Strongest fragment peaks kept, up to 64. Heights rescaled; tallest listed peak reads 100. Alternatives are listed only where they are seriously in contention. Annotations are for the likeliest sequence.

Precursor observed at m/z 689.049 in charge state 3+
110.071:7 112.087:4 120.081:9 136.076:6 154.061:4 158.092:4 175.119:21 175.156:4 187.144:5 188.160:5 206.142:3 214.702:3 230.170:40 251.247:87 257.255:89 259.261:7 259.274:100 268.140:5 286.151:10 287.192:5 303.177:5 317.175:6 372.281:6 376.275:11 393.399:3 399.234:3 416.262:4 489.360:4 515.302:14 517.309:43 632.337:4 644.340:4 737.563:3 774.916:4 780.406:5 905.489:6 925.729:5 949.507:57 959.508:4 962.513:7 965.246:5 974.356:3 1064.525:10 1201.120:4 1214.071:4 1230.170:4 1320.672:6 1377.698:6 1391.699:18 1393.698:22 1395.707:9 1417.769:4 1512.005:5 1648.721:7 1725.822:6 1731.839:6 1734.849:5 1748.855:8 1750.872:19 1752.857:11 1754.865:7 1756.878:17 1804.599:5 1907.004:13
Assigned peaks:
  175.119 y1
  303.177 y2
  416.262 y3
  517.309 y4
  632.337 y5
  949.507 y8
  1064.525 y9
  287.192 b1
  515.302 b3
  644.340 b4
  774.916 b10²⁺
  158.092 y1-NH3
  286.151 y2-NH3
  399.234 y3-NH3
  372.281 a2
  112.087 immonium R-NH3
  120.081 immonium F
  230.170 intact tag
Peptide call: [TMT6plex]-GIDEK[TMT6plex]DGLFDTIQR - very strong, 99%
PTMs: a TMT 6/10/11-plex tag on the N-terminus and a TMT 6/10/11-plex tag on K5; Elemental formula: C85[13C]8H151N21[15N]2O29; Explained intensity: 30%; Backbone bonds with an ion: 10 of 13; Protein: Ubiquitin carboxyl-terminal hydrolase 9/24 (MGAL_10B029378, A0A8B6BZS0); Precursor neutral mass: 2064.125 Da; Order not fixed by the main ion series: I2-D3, G7-F9

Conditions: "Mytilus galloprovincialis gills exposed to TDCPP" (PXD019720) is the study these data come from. Organism of origin: Mytilus galloprovincialis. Conditions of this sample: run type: fraction series; material: gills; mixed conditions: control, solvent control (acetone) and TDCPP 10 µg/L at 7 and 28 days; extract: high pH reversed-phase peptide fraction; fraction: fraction 4. enzyme=trypsin. Mass spectrometer: LTQ Orbitrap Elite.